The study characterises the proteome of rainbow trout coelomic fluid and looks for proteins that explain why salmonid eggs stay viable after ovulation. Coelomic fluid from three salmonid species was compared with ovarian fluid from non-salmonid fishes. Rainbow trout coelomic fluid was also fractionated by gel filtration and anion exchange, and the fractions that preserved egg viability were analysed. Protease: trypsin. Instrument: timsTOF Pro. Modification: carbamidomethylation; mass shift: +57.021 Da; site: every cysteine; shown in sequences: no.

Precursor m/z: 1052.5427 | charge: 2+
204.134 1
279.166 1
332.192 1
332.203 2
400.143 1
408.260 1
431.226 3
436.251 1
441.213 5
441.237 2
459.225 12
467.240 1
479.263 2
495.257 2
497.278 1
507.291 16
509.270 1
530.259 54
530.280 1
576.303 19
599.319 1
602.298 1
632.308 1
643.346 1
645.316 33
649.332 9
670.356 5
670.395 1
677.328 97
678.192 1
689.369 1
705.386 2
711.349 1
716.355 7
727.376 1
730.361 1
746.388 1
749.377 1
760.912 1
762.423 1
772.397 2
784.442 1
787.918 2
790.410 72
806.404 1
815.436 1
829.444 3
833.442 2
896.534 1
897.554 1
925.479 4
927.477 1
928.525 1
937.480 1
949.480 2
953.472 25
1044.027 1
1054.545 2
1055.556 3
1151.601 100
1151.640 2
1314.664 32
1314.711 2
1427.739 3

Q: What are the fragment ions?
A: 204.134 is y(2) +GK, 645.316 is y(6), 716.355 is y(7) +A, 829.444 is y(8) +L, 1054.545 is y(10) +PQ, 1151.601 is y(11) +P, 576.303 is y(11)²⁺, 1314.664 is y(12) +Y, 1427.739 is y(13) +L, 787.918 is y(14)²⁺ +F, 459.225 is b(4), 530.259 is b(5) +A, 677.328 is b(6) +F, 790.410 is b(7) +L, 953.472 is b(8) +Y, 441.213 is b(4)-H2O, 772.397 is b(7)-H2O, 431.226 is a(4), 649.332 is a(6), 925.479 is a(8), 1044.027 is precursor-NH3²⁺, 436.251 is PPQL internal, 479.263 is FAFL internal, 495.257 is AFLY internal, 507.291 is PPQLA internal

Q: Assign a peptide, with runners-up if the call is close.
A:
* (-17.03)-QISFAFLYPPQLAPTQDGK: 99%

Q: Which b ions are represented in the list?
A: b4, b5, b6, b7 and b8.

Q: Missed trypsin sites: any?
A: No missed sites.

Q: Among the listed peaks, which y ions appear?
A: y2, y6, y7, y8, y10, y11, y12, y13 and y14.